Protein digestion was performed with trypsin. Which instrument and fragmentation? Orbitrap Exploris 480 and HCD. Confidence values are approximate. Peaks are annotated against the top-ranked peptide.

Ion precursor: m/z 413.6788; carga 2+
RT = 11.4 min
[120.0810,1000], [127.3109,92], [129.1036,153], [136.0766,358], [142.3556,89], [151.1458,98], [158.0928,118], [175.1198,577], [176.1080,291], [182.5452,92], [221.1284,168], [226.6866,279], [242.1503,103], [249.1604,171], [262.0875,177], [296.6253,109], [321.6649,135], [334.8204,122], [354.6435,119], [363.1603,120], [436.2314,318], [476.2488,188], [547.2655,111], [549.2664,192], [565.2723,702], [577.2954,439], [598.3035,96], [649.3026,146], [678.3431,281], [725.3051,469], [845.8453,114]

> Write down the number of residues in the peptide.
The peptide has 7 residues.

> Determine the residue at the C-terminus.
Arginine, R.

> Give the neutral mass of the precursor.
The value is 825.343 Da, the product of (m/z − 1.00728) and 2.

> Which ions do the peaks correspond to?
120.0810 [imm F]; 158.0928 [y1-17]; 175.1198 [y1]; 262.0875 [b2]; 354.6435 [y6-17^2]; 363.1603 [y6^2]; 436.2314 [y4]; 547.2655 [y5-18]; 565.2723 [y5]; 725.3051 [y6]

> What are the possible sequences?
TC(+57.02)EGGFR
How sure: 0.95

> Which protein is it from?
Complement factor H (CFH, P08603), residues 900 to 906.

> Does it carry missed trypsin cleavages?
Count: 0.

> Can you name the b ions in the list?
b2.